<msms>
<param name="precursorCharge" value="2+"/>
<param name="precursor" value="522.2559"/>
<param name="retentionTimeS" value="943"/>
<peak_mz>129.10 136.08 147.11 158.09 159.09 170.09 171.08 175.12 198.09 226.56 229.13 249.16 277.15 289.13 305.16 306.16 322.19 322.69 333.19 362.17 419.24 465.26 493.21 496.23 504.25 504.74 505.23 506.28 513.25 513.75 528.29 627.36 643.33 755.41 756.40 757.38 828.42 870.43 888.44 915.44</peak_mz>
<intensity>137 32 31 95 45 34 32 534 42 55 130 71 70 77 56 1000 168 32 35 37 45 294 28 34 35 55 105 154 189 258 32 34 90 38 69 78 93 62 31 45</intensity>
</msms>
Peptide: QSANHSLMR (prob. 0.99)
Mass error: -0.5 ppm; Intensity explained: 60%; Backbone bonds with an ion: 8 of 8; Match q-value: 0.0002; Taxon: Fervidobacterium pennivorans
Marked peaks:
mz,ion
175.12,y1+
306.16,y2+
419.24,y3+
506.28,y4+
643.33,y5+
757.38,y6+
828.42,y7+
915.44,y8+
158.09,y1-NH3+
289.13,y2-NH3+
198.09,b2-H2O+
513.25,precursor-H2O++
513.75,precursor-NH3++

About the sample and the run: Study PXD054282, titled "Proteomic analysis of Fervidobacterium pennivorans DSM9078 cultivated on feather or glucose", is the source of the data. The sample was prepared from Fervidobacterium pennivorans DSM 9078. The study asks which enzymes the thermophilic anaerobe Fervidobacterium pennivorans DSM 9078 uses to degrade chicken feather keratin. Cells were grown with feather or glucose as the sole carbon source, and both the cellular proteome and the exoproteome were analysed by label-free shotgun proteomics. Enzyme: trypsin. Note that the instrument was Orbitrap Exploris 480.